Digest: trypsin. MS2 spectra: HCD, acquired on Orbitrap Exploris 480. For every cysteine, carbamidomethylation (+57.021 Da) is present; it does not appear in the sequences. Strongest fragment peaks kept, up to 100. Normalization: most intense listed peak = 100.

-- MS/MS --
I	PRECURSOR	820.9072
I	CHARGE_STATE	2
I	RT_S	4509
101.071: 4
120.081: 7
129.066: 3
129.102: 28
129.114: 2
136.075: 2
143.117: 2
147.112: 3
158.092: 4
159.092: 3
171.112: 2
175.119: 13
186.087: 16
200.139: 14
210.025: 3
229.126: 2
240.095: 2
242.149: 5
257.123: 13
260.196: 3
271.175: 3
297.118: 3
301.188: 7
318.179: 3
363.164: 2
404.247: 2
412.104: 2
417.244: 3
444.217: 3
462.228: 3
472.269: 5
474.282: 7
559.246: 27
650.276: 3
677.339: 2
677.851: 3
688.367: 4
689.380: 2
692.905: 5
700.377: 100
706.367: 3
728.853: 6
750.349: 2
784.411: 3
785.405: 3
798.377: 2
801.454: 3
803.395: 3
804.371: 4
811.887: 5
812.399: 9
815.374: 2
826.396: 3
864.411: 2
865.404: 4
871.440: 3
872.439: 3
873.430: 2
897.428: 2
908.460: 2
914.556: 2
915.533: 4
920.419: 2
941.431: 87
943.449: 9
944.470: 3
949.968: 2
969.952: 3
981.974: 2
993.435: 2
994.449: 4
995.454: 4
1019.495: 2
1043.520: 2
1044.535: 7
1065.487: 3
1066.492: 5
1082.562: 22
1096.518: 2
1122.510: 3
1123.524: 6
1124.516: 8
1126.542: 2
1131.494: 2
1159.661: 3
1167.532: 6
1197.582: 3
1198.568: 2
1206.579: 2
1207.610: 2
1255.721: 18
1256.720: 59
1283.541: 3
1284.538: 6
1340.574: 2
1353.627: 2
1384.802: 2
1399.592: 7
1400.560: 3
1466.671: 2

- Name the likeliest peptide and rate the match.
  GTERDPGLDPEWIR (99%)

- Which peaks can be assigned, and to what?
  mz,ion
129.114,imm. R
143.117,int GL-28
158.092,y1-17
159.092,imm. W
171.112,int GL
175.119,y1
271.175,y2-17
444.217,b4
474.282,y3
559.246,b5
677.339,y11^2
700.377,y5
798.377,y6-17
811.887,precursor-18^2
812.399,precursor-17^2
826.396,b8
941.431,b9
1082.562,y9
1167.532,b11
1197.582,y10
1353.627,b12
1466.671,b13